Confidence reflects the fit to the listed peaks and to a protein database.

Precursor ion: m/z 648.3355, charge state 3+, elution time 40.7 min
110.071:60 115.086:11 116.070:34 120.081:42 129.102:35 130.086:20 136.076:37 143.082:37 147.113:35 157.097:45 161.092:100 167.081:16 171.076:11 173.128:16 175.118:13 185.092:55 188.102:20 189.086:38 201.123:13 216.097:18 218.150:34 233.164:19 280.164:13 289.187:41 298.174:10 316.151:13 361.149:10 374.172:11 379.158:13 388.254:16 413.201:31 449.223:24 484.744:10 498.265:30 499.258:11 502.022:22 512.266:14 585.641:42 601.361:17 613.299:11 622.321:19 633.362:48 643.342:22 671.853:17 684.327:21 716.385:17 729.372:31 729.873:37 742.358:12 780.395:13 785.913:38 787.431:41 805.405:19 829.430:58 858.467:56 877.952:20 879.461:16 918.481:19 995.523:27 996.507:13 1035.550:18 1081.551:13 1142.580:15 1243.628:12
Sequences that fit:
1) TSPSIDVTFHAADAAAVAAK - 99%
Share of listed intensity explained: 71%
Bonds covered: 16 of 19
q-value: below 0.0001
Residues the ladder does not order: T1-S2
Ions assigned:
110.071 60 immonium H
115.086 11 int AA-CO
116.070 34 unknown
120.081 42 immonium F
129.102 35 y1-H2O
130.086 20 y1-NH3
136.076 37 unknown
143.082 37 int AA
147.113 35 y1
157.097 45 int SP-CO
161.092 100 a2
167.081 16 int SP-H2O
171.076 11 b2-H2O
173.128 16 unknown
175.118 13 unknown
185.092 55 int SP
188.102 20 unknown
189.086 38 b2
201.123 13 y2-NH3
216.097 18 unknown
218.150 34 y2
233.164 19 unknown
280.164 13 int PSI-H2O
289.187 41 y3
298.174 10 int PSI
316.151 13 int SID
361.149 10 unknown
374.172 11 unknown
379.158 13 unknown
388.254 16 y4
413.201 31 int PSID
449.223 24 unknown
484.744 10 unknown
498.265 30 y11++
499.258 11 unknown
502.022 22 unknown
512.266 14 int PSIDV
585.641 42 y18+++
601.361 17 y7
613.299 11 unknown
622.321 19 y13++
633.362 48 unknown
643.342 22 unknown
671.853 17 y14++
684.327 21 unknown
716.385 17 y8
729.372 31 y15++
729.873 37 y15++ M+1
742.358 12 unknown
780.395 13 unknown
785.913 38 y16++
787.431 41 y9
805.405 19 unknown
829.430 58 y17++
858.467 56 y10
877.952 20 y18++
879.461 16 unknown
918.481 19 unknown
995.523 27 y11
996.507 13 unknown
1035.550 18 unknown
1081.551 13 unknown
1142.580 15 y12
1243.628 12 y13

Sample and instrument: Peptides were generated by digestion with trypsin. Which instrument and fragmentation? Q Exactive and HCD.